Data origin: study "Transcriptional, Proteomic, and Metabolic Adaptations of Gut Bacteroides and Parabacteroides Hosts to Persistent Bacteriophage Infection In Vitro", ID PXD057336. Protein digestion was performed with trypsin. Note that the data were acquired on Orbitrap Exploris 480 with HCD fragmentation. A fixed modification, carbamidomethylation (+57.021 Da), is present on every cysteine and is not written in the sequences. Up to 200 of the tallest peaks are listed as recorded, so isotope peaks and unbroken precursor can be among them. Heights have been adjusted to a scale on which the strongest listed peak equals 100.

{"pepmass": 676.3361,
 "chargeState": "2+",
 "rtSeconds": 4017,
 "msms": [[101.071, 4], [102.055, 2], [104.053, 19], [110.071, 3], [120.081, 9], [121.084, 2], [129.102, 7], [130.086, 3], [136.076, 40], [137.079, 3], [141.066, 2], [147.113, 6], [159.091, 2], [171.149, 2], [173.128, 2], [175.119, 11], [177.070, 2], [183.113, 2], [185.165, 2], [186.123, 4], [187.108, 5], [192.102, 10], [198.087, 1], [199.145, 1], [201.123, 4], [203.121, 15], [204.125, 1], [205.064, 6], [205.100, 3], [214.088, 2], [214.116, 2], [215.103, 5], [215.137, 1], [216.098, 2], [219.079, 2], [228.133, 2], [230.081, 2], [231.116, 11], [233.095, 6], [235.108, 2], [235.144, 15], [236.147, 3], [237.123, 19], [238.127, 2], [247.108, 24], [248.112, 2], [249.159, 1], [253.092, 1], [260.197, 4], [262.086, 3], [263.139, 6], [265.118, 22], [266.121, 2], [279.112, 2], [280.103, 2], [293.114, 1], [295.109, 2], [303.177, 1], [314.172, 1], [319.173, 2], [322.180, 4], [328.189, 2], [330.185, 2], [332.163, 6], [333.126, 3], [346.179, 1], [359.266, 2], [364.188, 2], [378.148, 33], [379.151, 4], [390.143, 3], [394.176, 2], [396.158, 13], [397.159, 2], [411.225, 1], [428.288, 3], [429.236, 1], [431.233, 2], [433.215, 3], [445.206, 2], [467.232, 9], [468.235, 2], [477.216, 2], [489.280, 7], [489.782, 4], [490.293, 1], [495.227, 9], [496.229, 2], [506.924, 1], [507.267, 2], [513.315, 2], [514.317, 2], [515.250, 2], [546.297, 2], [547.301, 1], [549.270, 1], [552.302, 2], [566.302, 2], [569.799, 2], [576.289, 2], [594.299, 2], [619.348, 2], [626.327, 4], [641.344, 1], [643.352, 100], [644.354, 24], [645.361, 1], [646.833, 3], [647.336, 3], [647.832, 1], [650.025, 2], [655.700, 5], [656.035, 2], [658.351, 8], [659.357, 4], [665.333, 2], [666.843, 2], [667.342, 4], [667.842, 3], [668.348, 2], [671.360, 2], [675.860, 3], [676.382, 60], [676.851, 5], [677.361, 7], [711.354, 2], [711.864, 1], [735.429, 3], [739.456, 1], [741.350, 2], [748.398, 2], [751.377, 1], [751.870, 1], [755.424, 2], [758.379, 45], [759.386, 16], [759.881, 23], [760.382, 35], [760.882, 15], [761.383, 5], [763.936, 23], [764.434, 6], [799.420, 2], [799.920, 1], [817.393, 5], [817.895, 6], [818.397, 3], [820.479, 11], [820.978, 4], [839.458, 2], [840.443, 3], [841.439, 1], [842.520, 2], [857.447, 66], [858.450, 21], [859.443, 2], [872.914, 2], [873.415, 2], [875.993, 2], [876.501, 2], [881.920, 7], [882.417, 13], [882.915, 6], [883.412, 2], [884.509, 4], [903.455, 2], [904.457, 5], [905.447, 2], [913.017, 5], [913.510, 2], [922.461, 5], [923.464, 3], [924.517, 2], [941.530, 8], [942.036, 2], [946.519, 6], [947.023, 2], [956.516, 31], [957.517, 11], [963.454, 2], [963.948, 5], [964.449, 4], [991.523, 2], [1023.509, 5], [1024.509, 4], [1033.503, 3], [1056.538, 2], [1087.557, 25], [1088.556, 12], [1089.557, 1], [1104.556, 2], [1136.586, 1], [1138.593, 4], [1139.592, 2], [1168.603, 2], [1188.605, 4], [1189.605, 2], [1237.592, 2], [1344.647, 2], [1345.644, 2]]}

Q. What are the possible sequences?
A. {"YTMVVDPINSGR": "very high"}

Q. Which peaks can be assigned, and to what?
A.
- Imm-M, 104.05
- Imm-Y, 136.08
- Imm-Y M+1, 137.08
- internal VV-CO, 171.15
- y1, 175.12
- internal VD-CO, 187.11
- internal VV, 199.15
- internal MV-CO, 203.12
- internal MV-CO M+1, 204.13
- internal TM-CO, 205.10
- internal VD, 215.10
- internal IN, 228.13
- internal MV, 231.12
- internal TM, 233.10
- a2, 237.12
- a2 M+1, 238.13
- b2-H2O, 247.11
- b2-H2O M+1, 248.11
- b2, 265.12
- b2 M+1, 266.12
- internal VVD, 314.17
- y3, 319.17
- y6(2+), 322.18
- internal MVV, 330.19
- internal TMV, 332.16
- b3-H2O, 378.15
- b3-H2O M+1, 379.15
- b3, 396.16
- b3 M+1, 397.16
- internal VVDP, 411.23
- internal TMVV, 431.23
- y4, 433.22
- a4, 467.23
- a4 M+1, 468.24
- b4-H2O, 477.22
- b4, 495.23
- b4 M+1, 496.23
- y5, 546.30
- a5, 566.30
- b5-H2O, 576.29
- b5, 594.30
- y6-NH3, 626.33
- y6, 643.35
- y6 M+1, 644.35
- y6 M+2, 645.36
- y7-NH3, 741.35
- y7, 758.38
- y7 M+1, 759.39
- y8, 857.45
- y8 M+1, 858.45
- y9, 956.52
- y9 M+1, 957.52
- b9, 1033.50
- y10, 1087.56
- y10 M+1, 1088.56
- y10 M+2, 1089.56
- y11, 1188.61
- y11 M+1, 1189.61

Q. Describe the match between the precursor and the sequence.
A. The error is -1.9 ppm, given a calculated m/z of 676.3374.